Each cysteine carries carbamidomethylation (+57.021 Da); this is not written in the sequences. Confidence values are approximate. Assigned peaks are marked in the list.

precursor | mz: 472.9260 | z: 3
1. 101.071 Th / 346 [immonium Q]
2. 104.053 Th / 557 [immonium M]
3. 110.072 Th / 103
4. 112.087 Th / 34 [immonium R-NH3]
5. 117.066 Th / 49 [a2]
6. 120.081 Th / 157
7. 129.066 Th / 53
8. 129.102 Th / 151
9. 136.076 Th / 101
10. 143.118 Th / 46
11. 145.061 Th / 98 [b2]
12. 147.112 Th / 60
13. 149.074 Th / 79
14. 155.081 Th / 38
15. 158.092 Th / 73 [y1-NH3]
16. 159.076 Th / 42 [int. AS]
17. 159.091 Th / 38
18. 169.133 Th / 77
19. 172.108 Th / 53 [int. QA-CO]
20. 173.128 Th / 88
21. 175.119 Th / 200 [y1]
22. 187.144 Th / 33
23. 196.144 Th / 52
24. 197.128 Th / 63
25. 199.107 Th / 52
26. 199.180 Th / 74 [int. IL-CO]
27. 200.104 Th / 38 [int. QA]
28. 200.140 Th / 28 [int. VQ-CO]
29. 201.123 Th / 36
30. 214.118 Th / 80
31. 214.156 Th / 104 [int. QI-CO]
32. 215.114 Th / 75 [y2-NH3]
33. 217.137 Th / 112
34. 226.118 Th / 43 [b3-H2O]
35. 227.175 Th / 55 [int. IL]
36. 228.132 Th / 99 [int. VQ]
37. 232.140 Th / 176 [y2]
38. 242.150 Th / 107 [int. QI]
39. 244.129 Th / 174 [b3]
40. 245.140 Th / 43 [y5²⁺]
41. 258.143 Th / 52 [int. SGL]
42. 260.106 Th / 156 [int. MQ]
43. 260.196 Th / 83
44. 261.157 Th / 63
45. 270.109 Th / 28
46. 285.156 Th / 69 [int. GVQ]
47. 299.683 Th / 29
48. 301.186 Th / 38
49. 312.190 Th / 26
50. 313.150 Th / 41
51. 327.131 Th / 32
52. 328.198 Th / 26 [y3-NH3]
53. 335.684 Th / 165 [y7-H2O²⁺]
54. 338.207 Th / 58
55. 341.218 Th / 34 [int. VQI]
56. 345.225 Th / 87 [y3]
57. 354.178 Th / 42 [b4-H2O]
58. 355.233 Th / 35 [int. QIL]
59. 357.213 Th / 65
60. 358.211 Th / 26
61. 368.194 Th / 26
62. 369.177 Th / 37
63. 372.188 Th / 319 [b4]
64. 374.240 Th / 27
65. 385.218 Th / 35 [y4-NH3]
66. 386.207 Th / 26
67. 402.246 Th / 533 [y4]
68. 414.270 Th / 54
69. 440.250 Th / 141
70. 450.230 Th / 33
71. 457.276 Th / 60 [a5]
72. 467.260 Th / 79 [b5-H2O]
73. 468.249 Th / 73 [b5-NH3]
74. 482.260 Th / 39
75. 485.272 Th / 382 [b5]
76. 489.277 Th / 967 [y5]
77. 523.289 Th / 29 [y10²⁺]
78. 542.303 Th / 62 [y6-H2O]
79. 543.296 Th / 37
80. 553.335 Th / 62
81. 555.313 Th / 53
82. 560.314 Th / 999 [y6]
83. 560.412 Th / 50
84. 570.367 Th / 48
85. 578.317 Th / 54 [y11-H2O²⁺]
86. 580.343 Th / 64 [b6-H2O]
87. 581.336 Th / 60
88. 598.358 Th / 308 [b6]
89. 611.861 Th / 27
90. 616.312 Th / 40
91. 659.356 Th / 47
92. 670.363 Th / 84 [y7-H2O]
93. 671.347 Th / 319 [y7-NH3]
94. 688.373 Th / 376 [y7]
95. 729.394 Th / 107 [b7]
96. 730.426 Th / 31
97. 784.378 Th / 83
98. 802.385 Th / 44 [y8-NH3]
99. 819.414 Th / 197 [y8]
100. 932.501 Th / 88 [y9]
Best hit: SGVQILMQASGLGR 0.99
Theoretical neutral mass: 1415.7555 Da; Error: +0.5 ppm; Cleavages seen: 12 of 13; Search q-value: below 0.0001; Organism: Mus musculus

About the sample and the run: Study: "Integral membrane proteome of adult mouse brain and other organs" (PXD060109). Sample source (organism): Mus musculus. Membrane preparations extracted with 100 mM Na2CO3 pH 11, pellets solubilized in ComplexioLyte91, short SDS-PAGE, in-gel tryptic digestion; nanoLC C18 reversed-phase, LTQ Orbitrap XL (also Q Exactive HF-X), label-free quantification. Sample details: genotype: wild type; material: kidney; extract: integral membrane fraction (carbonate-extracted); time: adult. The digest was prepared with trypsin.